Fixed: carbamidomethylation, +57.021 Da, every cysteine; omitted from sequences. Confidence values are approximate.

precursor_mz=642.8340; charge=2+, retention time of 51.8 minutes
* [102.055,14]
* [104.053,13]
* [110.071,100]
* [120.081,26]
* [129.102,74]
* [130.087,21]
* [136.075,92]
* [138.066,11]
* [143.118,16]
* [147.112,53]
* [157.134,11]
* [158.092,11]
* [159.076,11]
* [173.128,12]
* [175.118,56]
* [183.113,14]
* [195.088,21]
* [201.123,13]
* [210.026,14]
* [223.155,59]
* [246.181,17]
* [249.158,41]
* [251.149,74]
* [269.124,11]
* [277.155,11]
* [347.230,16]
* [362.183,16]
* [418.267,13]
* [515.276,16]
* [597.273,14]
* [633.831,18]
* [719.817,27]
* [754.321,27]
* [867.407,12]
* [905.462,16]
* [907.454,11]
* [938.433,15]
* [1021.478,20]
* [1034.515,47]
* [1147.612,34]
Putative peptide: HLEENMLATVK
Confidence: near certain
Close rivals: n/a
Modified residues: none
Calculated mass: 1283.6544 Da
Error: -0.7 ppm
Backbone bonds with an ion: 8 of 10
Neutral mass: 1283.653 Da
Annotation:
  147.112 y1
  246.181 y2
  347.230 y3
  418.267 y4
  905.462 y8
  1034.515 y9
  1147.612 y10
  251.149 b2
  754.321 b6
  867.407 b7
  938.433 b8
  129.102 y1-18
  130.087 y1-17
  362.183 b3-18
  1021.478 b9-18
  223.155 a2
  633.831 parent-18^2
  173.128 TV-28 internal
  183.113 TV-18 internal
  201.123 TV internal
  102.055 immonium E
  104.053 immonium M
  110.071 immonium H

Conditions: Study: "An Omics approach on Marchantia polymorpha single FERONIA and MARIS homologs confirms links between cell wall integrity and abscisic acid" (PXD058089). The sample derives from Marchantia polymorpha. Conditions of this sample: run type: fraction series; material: thallus with rhizoids; pooled conditions: Tak-1, Tak-2, Mpfer-1, Mpmri-1; extract: strong cation exchange fractionation; fraction: SCX fraction 7. The enzyme used for digestion was trypsin. The spectra come from Q Exactive Plus, and fragmentation was by HCD.